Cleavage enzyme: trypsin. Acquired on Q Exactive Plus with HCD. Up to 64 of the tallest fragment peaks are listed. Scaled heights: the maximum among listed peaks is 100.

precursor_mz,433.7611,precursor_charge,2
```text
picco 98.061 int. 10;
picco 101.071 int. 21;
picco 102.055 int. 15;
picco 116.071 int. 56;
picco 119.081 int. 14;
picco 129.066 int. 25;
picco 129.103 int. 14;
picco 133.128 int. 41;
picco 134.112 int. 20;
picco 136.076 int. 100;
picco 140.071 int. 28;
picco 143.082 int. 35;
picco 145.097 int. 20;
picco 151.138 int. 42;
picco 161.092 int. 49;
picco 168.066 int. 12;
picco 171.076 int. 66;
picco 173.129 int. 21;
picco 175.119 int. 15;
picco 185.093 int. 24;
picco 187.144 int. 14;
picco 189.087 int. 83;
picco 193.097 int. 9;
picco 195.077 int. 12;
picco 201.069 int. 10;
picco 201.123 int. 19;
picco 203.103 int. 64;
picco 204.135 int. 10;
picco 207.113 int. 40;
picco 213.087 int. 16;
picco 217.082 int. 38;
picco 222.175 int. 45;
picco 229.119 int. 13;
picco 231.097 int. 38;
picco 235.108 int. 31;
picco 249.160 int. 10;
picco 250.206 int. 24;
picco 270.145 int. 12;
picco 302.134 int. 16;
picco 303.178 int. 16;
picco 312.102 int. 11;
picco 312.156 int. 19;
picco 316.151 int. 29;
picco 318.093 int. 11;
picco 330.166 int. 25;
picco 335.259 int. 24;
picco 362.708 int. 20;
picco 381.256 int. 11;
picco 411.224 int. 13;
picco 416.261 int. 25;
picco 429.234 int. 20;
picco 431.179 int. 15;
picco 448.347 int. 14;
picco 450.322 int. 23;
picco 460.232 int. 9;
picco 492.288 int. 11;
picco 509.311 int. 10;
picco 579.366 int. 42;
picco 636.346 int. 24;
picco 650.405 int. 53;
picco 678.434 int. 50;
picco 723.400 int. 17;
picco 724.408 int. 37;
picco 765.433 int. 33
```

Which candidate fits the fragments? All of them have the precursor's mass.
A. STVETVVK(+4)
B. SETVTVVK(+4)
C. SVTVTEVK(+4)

STVETVVK(+4), listed as A.

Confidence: 99%
Ions assigned: y1 (151.14); y2 (250.21); y4 (450.32); y5 (579.37); y6 (678.43); b2 (189.09); y1-H2O (133.13); y1-NH3 (134.11); b2-H2O (171.08); b3-H2O (270.15); a2 (161.09); internal TVE-H2O (312.16); internal TVE (330.17); internal VETV (429.23); immonium E (102.06)